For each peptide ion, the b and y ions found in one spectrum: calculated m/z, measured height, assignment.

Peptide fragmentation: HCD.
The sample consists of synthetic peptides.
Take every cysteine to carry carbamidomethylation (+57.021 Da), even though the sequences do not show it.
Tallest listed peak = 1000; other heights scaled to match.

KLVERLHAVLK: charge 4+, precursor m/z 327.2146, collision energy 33
mz 147.113 intens 1000 "y1"
mz 180.136 intens 14 "y3²⁺"
mz 242.186 intens 156 "b2"
mz 260.197 intens 848 "y2"
mz 284.184 intens 37 "y5²⁺"
mz 292.852 intens 10 "b7³⁺"
mz 313.703 intens 38 "b5²⁺"
mz 322.535 intens 7 "y8³⁺"
mz 355.557 intens 41 "y9³⁺"
mz 359.265 intens 206 "y3"
mz 393.252 intens 43 "y10³⁺"
mz 418.777 intens 33 "y7²⁺"
mz 430.302 intens 54 "y4"
mz 438.774 intens 181 "b7²⁺"
mz 474.293 intens 103 "b8²⁺"
mz 483.298 intens 216 "y8²⁺"
mz 523.827 intens 15 "b9²⁺"
mz 532.832 intens 190 "y9²⁺"
mz 567.361 intens 33 "y5"
mz 626.398 intens 18 "b5"
mz 739.482 intens 11 "b6"

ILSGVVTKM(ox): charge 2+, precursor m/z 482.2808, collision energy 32
mz 166.053 intens 393 "y1"
mz 227.175 intens 506 "b2"
mz 294.148 intens 377 "y2"
mz 314.207 intens 48 "b3"
mz 371.229 intens 20 "b4"
mz 395.196 intens 577 "y3"
mz 399.758 intens 12 "b8²⁺"
mz 470.297 intens 25 "b5"
mz 494.264 intens 371 "y4"
mz 593.333 intens 77 "y5"
mz 650.354 intens 215 "y6"
mz 737.386 intens 1000 "y7"
mz 850.470 intens 218 "y8"

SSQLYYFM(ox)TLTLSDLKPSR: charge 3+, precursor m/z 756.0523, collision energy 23
mz 175.119 intens 58 "y1"
mz 303.130 intens 206 "b3"
mz 359.204 intens 48 "y3"
mz 416.214 intens 279 "b4"
mz 579.277 intens 125 "b5"
mz 600.383 intens 17 "y5"
mz 615.856 intens 61 "y11²⁺"
mz 689.374 intens 102 "y12²⁺"
mz 742.341 intens 78 "b6"
mz 762.908 intens 385 "y13²⁺"
mz 844.440 intens 753 "y14²⁺"
mz 889.409 intens 23 "b7"
mz 925.971 intens 1000 "y15²⁺"
mz 982.514 intens 446 "y16²⁺"
mz 1046.543 intens 88 "y17²⁺"

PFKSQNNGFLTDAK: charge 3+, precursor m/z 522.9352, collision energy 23
mz 147.113 intens 132 "y1"
mz 218.150 intens 889 "y2"
mz 245.128 intens 93 "b2"
mz 333.177 intens 53 "y3"
mz 347.692 intens 40 "y6²⁺"
mz 351.682 intens 52 "b6²⁺"
mz 408.704 intens 185 "b7²⁺"
mz 434.225 intens 213 "y4"
mz 437.214 intens 70 "b8²⁺"
mz 490.246 intens 53 "y9²⁺"
mz 510.749 intens 125 "b9²⁺"
mz 547.309 intens 521 "y5"
mz 567.291 intens 56 "b10²⁺"
mz 588.314 intens 71 "b5"
mz 661.839 intens 283 "y12²⁺"
mz 675.328 intens 1000 "b12²⁺"
mz 694.377 intens 206 "y6"
mz 735.373 intens 490 "y13²⁺"
mz 751.398 intens 297 "y7"
mz 865.441 intens 86 "y8"

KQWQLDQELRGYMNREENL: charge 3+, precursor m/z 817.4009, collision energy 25
mz 132.102 intens 13 "y1"
mz 222.124 intens 60 "b3²⁺"
mz 257.161 intens 100 "b2"
mz 443.240 intens 53 "b3"
mz 641.304 intens 36 "y10²⁺"
mz 663.352 intens 18 "b10²⁺"
mz 697.846 intens 215 "y11²⁺"
mz 762.367 intens 23 "y12²⁺"
mz 773.394 intens 58 "b12²⁺"
mz 774.374 intens 69 "y6"
mz 799.410 intens 192 "b6"
mz 826.396 intens 455 "y13²⁺"
mz 883.910 intens 215 "y14²⁺"
mz 905.415 intens 20 "y7"
mz 940.452 intens 215 "y15²⁺"
mz 1004.481 intens 204 "y16²⁺"
mz 1056.511 intens 27 "b8"
mz 1097.521 intens 1000 "y17²⁺"
mz 1125.499 intens 33 "y9"
mz 1161.550 intens 409 "y18²⁺"

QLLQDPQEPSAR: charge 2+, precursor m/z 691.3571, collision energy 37
mz 175.119 intens 72 "y1"
mz 242.150 intens 183 "b2"
mz 246.156 intens 13 "y2"
mz 333.188 intens 11 "y3"
mz 355.234 intens 101 "b3"
mz 392.701 intens 38 "y7²⁺"
mz 430.241 intens 365 "y4"
mz 450.215 intens 2 "y8²⁺"
mz 483.293 intens 5 "b4"
mz 559.283 intens 53 "y5"
mz 598.320 intens 3 "b5"
mz 687.342 intens 32 "y6"
mz 784.395 intens 1000 "y7"
mz 899.422 intens 83 "y8"
mz 1027.480 intens 69 "y9"
mz 1140.564 intens 91 "y10"
mz 1253.648 intens 8 "y11"

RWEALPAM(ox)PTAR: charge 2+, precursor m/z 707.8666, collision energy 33
mz 175.119 intens 1000 "y1"
mz 246.156 intens 143 "y2"
mz 343.188 intens 82 "b2"
mz 377.206 intens 122 "b6²⁺"
mz 444.257 intens 262 "y4"
mz 472.230 intens 365 "b3"
mz 543.267 intens 176 "b4"
mz 585.292 intens 97 "b10²⁺"
mz 656.352 intens 662 "b5"
mz 759.382 intens 141 "y7"
mz 824.441 intens 343 "b7"
mz 971.477 intens 280 "b8"
mz 1169.577 intens 88 "b10"
mz 1240.614 intens 76 "b11"
mz 1258.625 intens 141 "y11"

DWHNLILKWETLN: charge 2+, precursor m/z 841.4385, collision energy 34
mz 133.061 intens 83 "y1"
mz 246.145 intens 90 "y2"
mz 302.114 intens 40 "b2"
mz 347.193 intens 123 "y3"
mz 439.172 intens 1000 "b3"
mz 476.235 intens 18 "y4"
mz 510.785 intens 15 "b8²⁺"
mz 553.215 intens 669 "b4"
mz 603.825 intens 64 "b9²⁺"
mz 662.314 intens 51 "y5"
mz 666.299 intens 784 "b5"
mz 668.346 intens 108 "b10²⁺"
mz 690.885 intens 121 "y11²⁺"
mz 718.870 intens 87 "b11²⁺"
mz 775.412 intens 62 "b12²⁺"
mz 779.383 intens 532 "b6"
mz 783.925 intens 18 "y12²⁺"
mz 790.409 intens 133 "y6"
mz 892.468 intens 291 "b7"
mz 903.493 intens 89 "y7"
mz 1016.578 intens 45 "y8"
mz 1020.562 intens 50 "b8"
mz 1129.662 intens 28 "y9"
mz 1206.642 intens 26 "b9"
mz 1243.704 intens 37 "y10"
mz 1335.684 intens 17 "b10"

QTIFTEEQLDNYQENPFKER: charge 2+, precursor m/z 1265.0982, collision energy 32
mz 175.119 intens 334 "y1"
mz 230.114 intens 429 "b2"
mz 304.162 intens 346 "y2"
mz 343.198 intens 310 "b3"
mz 432.257 intens 175 "y3"
mz 490.266 intens 91 "b4"
mz 579.325 intens 71 "y4"
mz 676.378 intens 1000 "y5"
mz 790.421 intens 586 "y6"
mz 849.399 intens 113 "b7"
mz 905.424 intens 85 "y14²⁺"
mz 919.463 intens 414 "y7"
mz 969.945 intens 77 "y15²⁺"
mz 977.457 intens 83 "b8"
mz 1047.522 intens 451 "y8"
mz 1094.003 intens 219 "y17²⁺"
mz 1150.545 intens 144 "y18²⁺"
mz 1205.568 intens 65 "b10"
mz 1210.585 intens 292 "y9"
mz 1324.628 intens 740 "y10"
mz 1439.655 intens 622 "y11"
mz 1552.739 intens 416 "y12"
mz 1680.798 intens 222 "y13"
mz 1809.840 intens 256 "y14"
mz 1938.883 intens 133 "y15"

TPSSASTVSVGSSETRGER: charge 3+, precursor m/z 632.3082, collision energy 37
mz 175.119 intens 456 "y1"
mz 199.108 intens 460 "b2"
mz 286.140 intens 262 "b3"
mz 361.183 intens 95 "y3"
mz 489.734 intens 96 "y9²⁺"
mz 539.268 intens 112 "y10²⁺"
mz 582.784 intens 528 "y11²⁺"
mz 632.318 intens 1000 "y12²⁺"
mz 682.842 intens 355 "y13²⁺"
mz 726.358 intens 639 "y14²⁺"
mz 747.374 intens 109 "y6"
mz 761.876 intens 226 "y15²⁺"
mz 805.392 intens 574 "y16²⁺"
mz 834.406 intens 90 "y7"
mz 848.908 intens 926 "y17²⁺"
mz 897.435 intens 116 "y18²⁺"
mz 921.438 intens 102 "y8"
mz 1148.543 intens 114 "b13"